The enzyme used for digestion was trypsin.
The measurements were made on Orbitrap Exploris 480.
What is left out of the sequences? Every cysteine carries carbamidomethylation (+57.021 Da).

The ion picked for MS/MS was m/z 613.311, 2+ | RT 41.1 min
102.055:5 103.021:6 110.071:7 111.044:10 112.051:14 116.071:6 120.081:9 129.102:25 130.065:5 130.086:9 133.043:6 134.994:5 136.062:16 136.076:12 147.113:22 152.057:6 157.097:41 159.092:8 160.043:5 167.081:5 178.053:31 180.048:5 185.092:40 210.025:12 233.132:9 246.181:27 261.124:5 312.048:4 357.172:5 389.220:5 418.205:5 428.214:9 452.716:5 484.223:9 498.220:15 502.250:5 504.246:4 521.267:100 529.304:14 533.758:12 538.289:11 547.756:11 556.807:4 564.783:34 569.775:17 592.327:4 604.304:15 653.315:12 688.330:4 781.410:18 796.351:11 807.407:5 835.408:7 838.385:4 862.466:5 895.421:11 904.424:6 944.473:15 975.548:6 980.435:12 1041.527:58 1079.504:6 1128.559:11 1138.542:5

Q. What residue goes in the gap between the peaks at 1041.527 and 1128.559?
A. The spacing comes out at 87.032. That corresponds to serine (S), residue mass 87.032.

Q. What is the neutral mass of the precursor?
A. Result 1224.607 Da; calc: (m/z − 1.00728) × 2.

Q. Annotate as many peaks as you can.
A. {"521.267": "y8++", "1041.527": "y8+", "157.097": "a2+", "185.092": "b2+", "564.783": "y9++", "246.181": "y2+", "129.102": "y1-H2O+", "147.113": "y1+", "781.410": "y6+", "604.304": "prec-H2O++", "944.473": "y7+", "653.315": "y5+", "136.076": "imm Y", "980.435": "b8+", "538.289": "y4+", "796.351": "PYKDYE internal", "1128.559": "y9+", "130.086": "y1-NH3+", "1079.504": "b9+", "167.081": "b2-H2O+", "261.124": "PY internal", "102.055": "imm E", "389.220": "PYK internal", "504.246": "PYKD internal", "688.330": "b6+"}

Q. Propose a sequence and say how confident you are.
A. PSPYKDYEVK (99%)